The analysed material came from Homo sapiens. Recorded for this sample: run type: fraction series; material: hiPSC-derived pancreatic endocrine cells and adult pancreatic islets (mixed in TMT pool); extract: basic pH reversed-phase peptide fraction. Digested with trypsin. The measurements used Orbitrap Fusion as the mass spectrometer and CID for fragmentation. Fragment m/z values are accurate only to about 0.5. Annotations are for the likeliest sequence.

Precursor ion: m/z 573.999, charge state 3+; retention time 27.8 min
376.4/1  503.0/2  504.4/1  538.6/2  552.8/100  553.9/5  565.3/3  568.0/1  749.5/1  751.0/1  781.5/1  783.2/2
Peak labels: {"565.3": "y7(2+)"}
Peptide candidates:
1) (+229.16)-M(+15.99)VDREQLVQK(+229.16)	0.90
Modified residues: a TMT 6/10/11-plex tag on the N-terminus, oxidation on M1 and a TMT 6/10/11-plex tag on K10 | Matched intensity: 3% | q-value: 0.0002 | Protein's organism: Homo sapiens | Neutral mass: 1718.975 Da | Stretches of unproven order: M1-D3, R4-K10